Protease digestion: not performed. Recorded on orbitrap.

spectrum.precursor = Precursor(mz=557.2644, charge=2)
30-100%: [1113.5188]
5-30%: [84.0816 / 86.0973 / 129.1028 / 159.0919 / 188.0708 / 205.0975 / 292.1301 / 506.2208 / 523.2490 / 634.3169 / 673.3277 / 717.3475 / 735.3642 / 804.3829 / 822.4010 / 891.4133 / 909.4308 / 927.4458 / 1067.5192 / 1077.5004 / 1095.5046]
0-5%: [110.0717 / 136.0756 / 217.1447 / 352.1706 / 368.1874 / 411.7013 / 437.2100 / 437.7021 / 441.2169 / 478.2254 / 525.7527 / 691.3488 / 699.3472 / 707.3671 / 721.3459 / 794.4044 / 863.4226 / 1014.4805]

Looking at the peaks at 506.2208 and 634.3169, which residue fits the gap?
Gap: 128.0961 | Match: lysine (K) | Residue mass: 128.0950

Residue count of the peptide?
Its length is 9 residues.

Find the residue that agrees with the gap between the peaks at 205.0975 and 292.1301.
Peak-to-peak difference 87.0326; matches serine (S), residue mass 87.0320.

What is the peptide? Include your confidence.
RMSMKTSSW (very strong, 99%)

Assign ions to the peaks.
y1 +W at 205.0975; y2 +S at 292.1301; b4 at 506.2208; b5 +K at 634.3169; b6 +T at 735.3642; b6++ at 368.1874; b7 +S at 822.4010; b7++ at 411.7013; b8 +S at 909.4308; b6-H2O at 717.3475; b7-H2O at 804.3829; b8-H2O at 891.4133; a4 at 478.2254; a6 at 707.3671; a7 at 794.4044; prec at 1113.5188; K-NH3 immonium at 84.0816; W immonium at 159.0919

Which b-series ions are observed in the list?
b4, b5, b6, b7 and b8.

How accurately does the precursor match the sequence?
The calculated m/z comes out at 557.2626, for an error of +3.2 ppm.

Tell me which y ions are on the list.
y1 and y2.